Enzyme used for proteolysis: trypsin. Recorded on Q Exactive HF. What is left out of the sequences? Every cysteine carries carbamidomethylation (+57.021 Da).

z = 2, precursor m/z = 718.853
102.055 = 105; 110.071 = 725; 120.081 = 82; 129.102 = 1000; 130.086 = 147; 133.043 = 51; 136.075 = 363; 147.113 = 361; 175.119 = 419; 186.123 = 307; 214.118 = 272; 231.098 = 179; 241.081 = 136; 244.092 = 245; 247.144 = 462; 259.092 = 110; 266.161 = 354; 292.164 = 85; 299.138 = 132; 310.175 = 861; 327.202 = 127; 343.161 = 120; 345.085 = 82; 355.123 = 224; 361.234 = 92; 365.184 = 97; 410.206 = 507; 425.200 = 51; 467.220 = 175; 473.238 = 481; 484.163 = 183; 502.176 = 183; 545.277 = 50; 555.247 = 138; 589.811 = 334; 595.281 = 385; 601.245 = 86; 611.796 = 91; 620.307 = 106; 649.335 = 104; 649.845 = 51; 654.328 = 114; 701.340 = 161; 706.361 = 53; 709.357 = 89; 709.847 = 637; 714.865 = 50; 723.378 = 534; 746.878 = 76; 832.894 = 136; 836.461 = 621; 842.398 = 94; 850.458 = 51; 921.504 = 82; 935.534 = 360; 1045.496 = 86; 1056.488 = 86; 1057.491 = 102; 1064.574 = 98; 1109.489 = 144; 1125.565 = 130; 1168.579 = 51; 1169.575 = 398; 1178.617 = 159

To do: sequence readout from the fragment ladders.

The precursor ion at m/z 718.853 carries charge 2+, so its neutral mass is 1435.691 Da.

From a start of water plus a proton (19.018), the y ions read from the C-terminal end:
y1 175.119: +156.101 = R
y3 467.220: +292.101 = possibly E + Y
y4 595.281: +128.061 = Q
y5 723.378: +128.097 = K
y6 836.461: +113.083 = L/I
y7 935.534: +99.073 = V
y8 1064.574: +129.040 = E
y9 1178.617: +114.043 = N
MH+ exceeds the last y ion by 258.08, corresponding to a mass that would fit E + E

Series: b; read from: N-terminus; start: a proton (1.007):
b2 259.092: +258.085 = a mass that would fit E + E
b4 502.176: +243.084 = possibly D + Q, or E + N, or G + W
b5 601.245: +99.069 = V

Putting the steps together: [258.085]NEVLKQ[292.101]R. This is not a full sequence. Leu and Ile weigh the same, so both are written L.

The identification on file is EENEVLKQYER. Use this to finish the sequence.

258.085: EE, 258.085 by calculation
292.101: YE, 292.106 by calculation
Total: 1435.694 Da calculated, 1435.691 Da from the precursor.

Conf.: confident, 99%
Peak labels:
* 175.12 = y1
* 467.22 = y3
* 595.28 = y4
* 723.38 = y5
* 836.46 = y6
* 935.53 = y7
* 1064.57 = y8
* 1178.62 = y9
* 589.81 = y9^2+
* 654.33 = y10^2+
* 259.09 = b2
* 502.18 = b4
* 601.25 = b5
* 241.08 = b2-H2O
* 355.12 = b3-H2O
* 484.16 = b4-H2O
* 102.06 = a1
* 231.10 = a2
* 709.85 = precursor-H2O^2+
* 343.16 = NEV internal
* 136.08 = imm(Y)